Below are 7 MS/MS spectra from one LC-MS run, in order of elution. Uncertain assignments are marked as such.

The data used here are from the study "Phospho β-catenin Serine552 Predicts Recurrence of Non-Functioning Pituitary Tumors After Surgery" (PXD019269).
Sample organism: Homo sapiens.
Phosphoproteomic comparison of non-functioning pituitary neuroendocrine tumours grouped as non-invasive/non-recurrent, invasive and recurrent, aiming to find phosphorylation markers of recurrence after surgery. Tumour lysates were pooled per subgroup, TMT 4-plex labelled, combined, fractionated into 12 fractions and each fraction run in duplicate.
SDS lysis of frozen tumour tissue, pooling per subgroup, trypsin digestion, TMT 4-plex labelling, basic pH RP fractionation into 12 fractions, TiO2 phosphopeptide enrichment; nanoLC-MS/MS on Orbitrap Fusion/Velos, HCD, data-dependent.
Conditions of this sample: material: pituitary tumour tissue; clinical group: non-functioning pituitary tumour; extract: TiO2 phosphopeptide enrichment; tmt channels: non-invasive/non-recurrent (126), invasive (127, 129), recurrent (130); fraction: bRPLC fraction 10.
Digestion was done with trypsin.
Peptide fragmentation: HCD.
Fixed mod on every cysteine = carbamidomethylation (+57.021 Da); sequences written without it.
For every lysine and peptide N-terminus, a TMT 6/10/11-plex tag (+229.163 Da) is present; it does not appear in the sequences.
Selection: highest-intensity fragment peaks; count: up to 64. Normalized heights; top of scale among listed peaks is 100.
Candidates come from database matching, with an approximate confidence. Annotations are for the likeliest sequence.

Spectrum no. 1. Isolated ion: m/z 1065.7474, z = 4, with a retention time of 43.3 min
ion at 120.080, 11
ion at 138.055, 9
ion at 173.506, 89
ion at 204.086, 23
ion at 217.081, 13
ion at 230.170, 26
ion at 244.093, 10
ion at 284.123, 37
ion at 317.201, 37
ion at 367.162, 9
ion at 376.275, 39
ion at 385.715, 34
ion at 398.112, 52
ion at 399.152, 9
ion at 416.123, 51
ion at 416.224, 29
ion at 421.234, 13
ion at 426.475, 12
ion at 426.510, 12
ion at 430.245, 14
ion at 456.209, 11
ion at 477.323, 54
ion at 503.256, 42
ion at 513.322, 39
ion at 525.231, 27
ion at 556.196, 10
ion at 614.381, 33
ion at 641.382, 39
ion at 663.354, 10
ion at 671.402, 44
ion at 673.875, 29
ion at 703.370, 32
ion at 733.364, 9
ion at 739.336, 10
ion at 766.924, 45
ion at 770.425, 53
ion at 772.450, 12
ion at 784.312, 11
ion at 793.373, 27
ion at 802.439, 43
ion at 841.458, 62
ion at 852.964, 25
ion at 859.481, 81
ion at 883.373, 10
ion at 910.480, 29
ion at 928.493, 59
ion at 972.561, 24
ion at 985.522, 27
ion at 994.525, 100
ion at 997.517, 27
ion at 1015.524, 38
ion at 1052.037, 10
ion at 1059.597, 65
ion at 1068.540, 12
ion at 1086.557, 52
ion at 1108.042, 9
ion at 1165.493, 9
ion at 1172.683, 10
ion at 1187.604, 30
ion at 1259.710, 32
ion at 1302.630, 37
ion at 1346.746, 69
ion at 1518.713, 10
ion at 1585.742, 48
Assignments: y1 +K 376.275 | y2 +T 477.323 | y3 +H 614.381 | y4 +G 671.402 | y5 +T 772.450 | y6 +S 859.481 | y6 2+ 430.245 | y7 +L 972.561 | y8 +S 1059.597 | y9 +L 1172.683 | y10 +S 1259.710 | y11 +S 1346.746 | y11 2+ 673.875 | y13 2+ +SV 766.924 | y14 2+ +A 802.439 | y15 2+ +T 852.964 | y16 2+ +D 910.480 | y18 2+ +PA 994.525 | y18 3+ 663.354 | y19 2+ +D 1052.037 | b1 +S 317.201 | b3 +PV 513.322 | b4 +Q 641.382 | b5 +E 770.425 | b6 +A 841.458 | b7 +S 928.493 | b8 +S 1015.524 | b9 +A 1086.557 | b10 +T 1187.604 | b11 +D 1302.630 | b13 +TD 1518.713 | y6-H2O 2+ 421.234 | y18-H2O 2+ 985.522 | y20-NH3 2+ 1108.042 | b8-H2O 997.517 | b9-H2O 1068.540 | int. TD 217.081 | int. DPA 284.123 | int. DPAD 399.152 | int. PADTA 456.209 | cleaved tag 230.170
Top candidate: SPVQEASSATDTDTNS[Phospho]QEDPADTASVSSLSLSTGHTK
Confidence in the match: 0.70
Alternative assignments: SPVQEASSATDTDT[Phospho]NSQEDPADTASVSSLSLSTGHTK (0.25)
Same sequence; the site is what is uncertain.

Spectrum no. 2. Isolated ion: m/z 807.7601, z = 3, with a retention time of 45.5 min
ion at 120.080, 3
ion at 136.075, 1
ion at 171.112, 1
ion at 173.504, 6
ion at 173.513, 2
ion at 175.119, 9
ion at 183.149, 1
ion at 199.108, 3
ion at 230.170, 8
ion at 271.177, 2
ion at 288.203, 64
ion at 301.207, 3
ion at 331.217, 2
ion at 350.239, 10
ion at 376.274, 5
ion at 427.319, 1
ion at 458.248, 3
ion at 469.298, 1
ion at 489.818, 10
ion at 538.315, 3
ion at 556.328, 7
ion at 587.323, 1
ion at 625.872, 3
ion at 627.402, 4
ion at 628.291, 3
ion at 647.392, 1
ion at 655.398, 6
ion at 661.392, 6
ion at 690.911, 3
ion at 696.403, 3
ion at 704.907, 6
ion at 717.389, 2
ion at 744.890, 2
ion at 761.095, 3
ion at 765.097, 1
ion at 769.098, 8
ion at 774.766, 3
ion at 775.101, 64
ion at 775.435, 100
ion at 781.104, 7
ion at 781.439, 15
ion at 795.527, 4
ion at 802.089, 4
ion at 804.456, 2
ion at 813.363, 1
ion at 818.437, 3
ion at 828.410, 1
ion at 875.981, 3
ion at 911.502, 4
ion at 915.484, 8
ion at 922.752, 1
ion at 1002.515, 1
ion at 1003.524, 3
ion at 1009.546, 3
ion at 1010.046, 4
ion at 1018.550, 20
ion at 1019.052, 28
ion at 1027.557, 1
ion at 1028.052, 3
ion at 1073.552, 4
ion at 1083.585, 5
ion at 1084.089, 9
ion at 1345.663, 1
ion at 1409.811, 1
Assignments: y1 +R 175.119 | y2 +I 288.203 | y7 717.389 | y8 +T 818.437 | y9 +P 915.484 | y9 2+ 458.248 | y10 +S 1002.515 | y11 +A 1073.552 | y15 1345.663 | b1 +T 331.217 | b4 2+ +VIR 350.239 | y2-NH3 271.177 | b5-NH3 795.527 | b7-H3PO4 2+ 489.818 | b11-H3PO4 2+ 625.872 | b12-H3PO4 2+ 661.392 | b13-H3PO4 2+ 704.907 | b13-H2O 2+ 744.890 | b17-H3PO4 2+ 875.981 | b18-H3PO4 2+ 911.502 | b20-H3PO4 2+ 1018.550 | prec-H3PO4 3+ 775.101 | prec-NH3 3+ 802.089 | int. AV 171.112 | int. PT 199.108 | cleaved tag 230.170 | prec-H3PO4 3+ M+1 775.435 | b20-H3PO4 2+ M+1 1019.052
Top candidate: TVIRLPS[Phospho]GSGAASPTGSAVDIR
Confidence in the match: 0.98
Alternative assignments: none in contention
Chemical formula: C97[13C]4H175N29[15N]O36P; Bonds covered: 10 of 21

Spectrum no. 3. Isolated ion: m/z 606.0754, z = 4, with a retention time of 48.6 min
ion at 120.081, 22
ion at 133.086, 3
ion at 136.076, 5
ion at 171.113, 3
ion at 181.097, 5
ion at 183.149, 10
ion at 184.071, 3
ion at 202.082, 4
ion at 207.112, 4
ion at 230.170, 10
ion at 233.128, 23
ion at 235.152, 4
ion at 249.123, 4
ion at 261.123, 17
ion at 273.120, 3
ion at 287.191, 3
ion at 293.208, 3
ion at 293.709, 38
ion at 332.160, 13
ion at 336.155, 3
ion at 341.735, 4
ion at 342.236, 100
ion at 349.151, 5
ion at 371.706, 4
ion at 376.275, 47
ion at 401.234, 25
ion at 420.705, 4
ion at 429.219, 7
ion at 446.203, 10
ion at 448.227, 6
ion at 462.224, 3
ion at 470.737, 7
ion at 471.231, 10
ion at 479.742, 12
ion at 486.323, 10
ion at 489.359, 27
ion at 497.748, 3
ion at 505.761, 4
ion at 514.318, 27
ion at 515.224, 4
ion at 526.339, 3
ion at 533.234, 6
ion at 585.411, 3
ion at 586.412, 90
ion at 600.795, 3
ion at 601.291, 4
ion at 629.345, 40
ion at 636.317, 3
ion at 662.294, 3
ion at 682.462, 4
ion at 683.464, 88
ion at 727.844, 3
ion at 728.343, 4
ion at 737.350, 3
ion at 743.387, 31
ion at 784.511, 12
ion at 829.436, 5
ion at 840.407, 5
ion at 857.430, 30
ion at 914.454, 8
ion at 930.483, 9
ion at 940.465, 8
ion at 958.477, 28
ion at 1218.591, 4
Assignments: y1 +K 376.275 | y2 +I 489.359 | y3 +P 586.412 | y3 2+ 293.709 | y4 +P 683.464 | y4 2+ 342.236 | y5 +T 784.511 | b1 +G 287.191 | b2 +N 401.234 | b3 +I 514.318 | b4 +D 629.345 | b5 +N 743.387 | b6 +N 857.430 | b7 +T 958.477 | b9 +PY 1218.591 | b6-NH3 840.407 | b7-H2O 940.465 | a3 486.323 | a6 829.436 | a7 930.483 | int. NS-H2O 184.071 | int. NS 202.082 | int. PY-CO 233.128 | int. FT 249.123 | int. PY 261.123 | int. ANS 273.120 | int. PYA 332.160 | int. SFT 336.155 | int. YAN 349.151 | int. PYAN 446.203 | int. PYANS 533.234 | Imm-F 120.081 | Imm-Y 136.076 | cleaved tag 230.170
Top candidate: GNIDNNTPYANSFTPPIK
Confidence in the match: 0.99
Alternative assignments: none in contention
Chemical formula: C103[13C]8H171N25[15N]2O33; Bonds covered: 13 of 17

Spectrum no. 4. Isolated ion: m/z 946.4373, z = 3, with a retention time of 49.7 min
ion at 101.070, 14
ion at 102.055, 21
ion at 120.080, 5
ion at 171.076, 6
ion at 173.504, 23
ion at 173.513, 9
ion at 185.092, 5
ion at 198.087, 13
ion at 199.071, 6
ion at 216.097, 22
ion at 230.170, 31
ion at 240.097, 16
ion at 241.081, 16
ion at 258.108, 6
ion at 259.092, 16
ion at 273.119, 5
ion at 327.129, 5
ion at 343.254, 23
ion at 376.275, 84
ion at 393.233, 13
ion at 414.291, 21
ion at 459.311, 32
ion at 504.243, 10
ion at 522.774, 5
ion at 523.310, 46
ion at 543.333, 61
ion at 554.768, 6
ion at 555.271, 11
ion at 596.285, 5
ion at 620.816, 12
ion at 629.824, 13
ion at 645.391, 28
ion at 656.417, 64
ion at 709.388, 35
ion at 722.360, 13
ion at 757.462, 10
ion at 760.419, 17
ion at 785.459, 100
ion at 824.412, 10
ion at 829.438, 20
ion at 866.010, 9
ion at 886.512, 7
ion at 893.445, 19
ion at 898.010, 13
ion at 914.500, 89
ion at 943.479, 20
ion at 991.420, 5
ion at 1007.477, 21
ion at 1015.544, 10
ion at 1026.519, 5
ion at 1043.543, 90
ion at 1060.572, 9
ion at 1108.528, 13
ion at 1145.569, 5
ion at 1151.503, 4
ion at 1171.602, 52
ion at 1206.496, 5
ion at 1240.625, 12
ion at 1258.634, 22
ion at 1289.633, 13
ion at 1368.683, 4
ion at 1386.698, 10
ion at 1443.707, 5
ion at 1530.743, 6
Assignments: y1 +K 376.275 | y2 +M[Oxidation] 523.310 | y3 +W 709.388 | y4 +D 824.412 | y5 +S[Phospho] 991.420 | y7 +TN 1206.496 | b1 +I 343.254 | b2 +A 414.291 | b3 +E 543.333 | b4 +L 656.417 | b5 +E 785.459 | b6 +E 914.500 | b7 +E 1043.543 | b8 +Q 1171.602 | b9 +S 1258.634 | b10 +Q 1386.698 | b11 +G 1443.707 | b12 +S 1530.743 | y2-CH4SO 459.311 | y3-CH4SO 645.391 | y4-CH4SO 760.419 | y5-H3PO4 893.445 | y6-H3PO4 1007.477 | y6-H3PO4 2+ 504.243 | y7-H3PO4 1108.528 | y7-H3PO4 2+ 554.768 | b9-H2O 1240.625 | b10-H2O 1368.683 | a5 757.462 | a6 886.512 | a7 1015.544 | int. QS-H2O 198.087 | int. QS 216.097 | int. EQ-H2O 240.097 | int. EE-H2O 241.081 | int. EQ 258.108 | int. EE 259.092 | int. SQG 273.119 | Imm-Q 101.070 | Imm-E 102.055 | cleaved tag 230.170
Top candidate: IAELEEEQSQGSTTNS[Phospho]DWM[Oxidation]K
Confidence in the match: 0.99
Alternative assignments: none in contention
Chemical formula: C110[13C]8H188N27[15N]2O47PS; Bonds covered: 18 of 19

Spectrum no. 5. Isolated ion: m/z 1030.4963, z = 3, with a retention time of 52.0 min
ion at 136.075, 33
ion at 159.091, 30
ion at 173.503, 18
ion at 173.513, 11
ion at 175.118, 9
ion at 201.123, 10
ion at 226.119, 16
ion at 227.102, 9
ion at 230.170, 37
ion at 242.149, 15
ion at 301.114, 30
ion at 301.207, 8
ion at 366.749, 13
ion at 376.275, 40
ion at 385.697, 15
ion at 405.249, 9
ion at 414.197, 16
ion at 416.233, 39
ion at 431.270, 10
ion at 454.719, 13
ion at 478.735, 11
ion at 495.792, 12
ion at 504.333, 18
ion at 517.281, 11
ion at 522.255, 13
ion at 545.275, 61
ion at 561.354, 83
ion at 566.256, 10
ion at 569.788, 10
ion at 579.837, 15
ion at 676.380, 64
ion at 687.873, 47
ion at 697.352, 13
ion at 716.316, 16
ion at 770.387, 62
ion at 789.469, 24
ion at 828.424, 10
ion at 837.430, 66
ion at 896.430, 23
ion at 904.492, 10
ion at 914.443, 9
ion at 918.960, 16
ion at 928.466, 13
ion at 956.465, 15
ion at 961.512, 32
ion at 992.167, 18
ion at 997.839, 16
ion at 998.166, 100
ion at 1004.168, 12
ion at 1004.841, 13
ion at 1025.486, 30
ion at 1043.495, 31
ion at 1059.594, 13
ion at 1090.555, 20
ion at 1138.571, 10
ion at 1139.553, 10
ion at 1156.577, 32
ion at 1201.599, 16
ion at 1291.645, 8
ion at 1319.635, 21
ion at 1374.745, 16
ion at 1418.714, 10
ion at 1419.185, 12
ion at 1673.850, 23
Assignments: y1 +R 175.118 | y4 2+ +VKT 366.749 | y5 2+ +E 431.270 | y6 2+ +E 495.792 | b1 +A 301.207 | b2 +D 416.233 | b3 +E 545.275 | b5 +PQ 770.387 | b6 +W 956.465 | b7 +S 1043.495 | b8 +L 1156.577 | b9 +Y 1319.635 | y7-H3PO4 1059.594 | y8-H3PO4 2+ 579.837 | b7-H2O 1025.486 | b8-H2O 1138.571 | b8-NH3 1139.553 | a3 517.281 | a6 928.466 | a9 1291.645 | prec-H3PO4 3+ 997.839 | Imm-Y 136.075 | Imm-W 159.091 | cleaved tag 230.170
Top candidate: ADEPQWSLYPSDSQVS[Phospho]EEVKTR
Confidence in the match: 0.80
Alternative assignments: ADEPQWSLYPS[Phospho]DSQVSEEVKTR (0.05)
Same sequence; the site is what is uncertain.

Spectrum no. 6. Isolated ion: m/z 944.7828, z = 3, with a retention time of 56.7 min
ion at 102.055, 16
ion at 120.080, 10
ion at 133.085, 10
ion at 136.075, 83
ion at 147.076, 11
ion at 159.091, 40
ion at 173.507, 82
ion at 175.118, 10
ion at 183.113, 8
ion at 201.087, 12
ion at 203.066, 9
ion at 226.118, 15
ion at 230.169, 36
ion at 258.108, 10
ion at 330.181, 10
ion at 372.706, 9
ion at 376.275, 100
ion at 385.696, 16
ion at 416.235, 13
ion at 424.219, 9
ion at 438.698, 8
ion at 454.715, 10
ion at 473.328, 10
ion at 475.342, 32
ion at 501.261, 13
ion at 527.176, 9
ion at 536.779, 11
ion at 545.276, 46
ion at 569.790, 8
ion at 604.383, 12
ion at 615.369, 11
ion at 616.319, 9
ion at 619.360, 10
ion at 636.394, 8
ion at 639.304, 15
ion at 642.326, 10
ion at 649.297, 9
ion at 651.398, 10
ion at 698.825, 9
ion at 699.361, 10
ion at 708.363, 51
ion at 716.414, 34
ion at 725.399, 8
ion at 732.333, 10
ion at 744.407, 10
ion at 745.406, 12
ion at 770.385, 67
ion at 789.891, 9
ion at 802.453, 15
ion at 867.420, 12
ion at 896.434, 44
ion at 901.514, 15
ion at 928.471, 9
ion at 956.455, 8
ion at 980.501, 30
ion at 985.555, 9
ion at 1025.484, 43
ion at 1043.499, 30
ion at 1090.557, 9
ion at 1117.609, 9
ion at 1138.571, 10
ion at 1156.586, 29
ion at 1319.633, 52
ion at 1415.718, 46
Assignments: y1 +K 376.275 | y2 +V 475.342 | y3 +E 604.383 | b2 +AD 416.235 | b3 +E 545.276 | b4 +P 642.326 | b5 +Q 770.385 | b6 +W 956.455 | b7 +S 1043.499 | b8 +L 1156.586 | b9 +Y 1319.633 | y5-H3PO4 802.453 | y6-H3PO4 901.514 | y9-H3PO4 2+ 616.319 | y11-H3PO4 1415.718 | y11-H3PO4 2+ 708.363 | y12-H3PO4 2+ 789.891 | b7-H2O 1025.484 | b8-H2O 1138.571 | a6 928.471 | int. SD 203.066 | int. PQ 226.118 | Imm-E 102.055 | Imm-Y 136.075 | Imm-W 159.091 | cleaved tag 230.169
Top candidate: ADEPQWSLYPSDSQVS[Phospho]EEVK
Confidence in the match: 0.99
Alternative assignments: none in contention
Chemical formula: C116[13C]8H189N26[15N]2O45P; Bonds covered: 11 of 19

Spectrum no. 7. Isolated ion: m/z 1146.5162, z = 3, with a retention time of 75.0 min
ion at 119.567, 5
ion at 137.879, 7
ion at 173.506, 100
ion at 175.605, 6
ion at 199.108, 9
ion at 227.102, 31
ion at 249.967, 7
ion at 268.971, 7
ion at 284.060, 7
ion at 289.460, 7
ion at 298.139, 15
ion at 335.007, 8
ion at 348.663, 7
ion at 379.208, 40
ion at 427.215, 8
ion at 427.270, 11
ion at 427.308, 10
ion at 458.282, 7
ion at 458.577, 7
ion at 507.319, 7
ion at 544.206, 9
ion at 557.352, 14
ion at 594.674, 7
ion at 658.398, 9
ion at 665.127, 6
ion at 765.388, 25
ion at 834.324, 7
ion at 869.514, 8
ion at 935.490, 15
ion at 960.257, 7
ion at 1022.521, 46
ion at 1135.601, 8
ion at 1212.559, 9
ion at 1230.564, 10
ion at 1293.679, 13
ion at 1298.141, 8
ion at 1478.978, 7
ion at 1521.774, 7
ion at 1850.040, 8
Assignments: y3 +GFR 379.208 | y7 765.388 | y9 +GI 935.490 | y10 +S 1022.521 | y11 +L 1135.601 | y13 +GT 1293.679 | y15 +DL 1521.774 | b2 +EV 458.282 | b3 +V 557.352 | b4 +T 658.398 | b10-H3PO4 1230.564 | int. PEA 298.139 | int. PEAMD 544.206
Top candidate: EVVTS[Phospho]EDGSDCPEAMDLGTLSGIGTLDGFR
Confidence in the match: 0.70
Alternative assignments: EVVTSEDGS[Phospho]DCPEAMDLGTLSGIGTLDGFR (0.20)
Same sequence; the site is what is uncertain.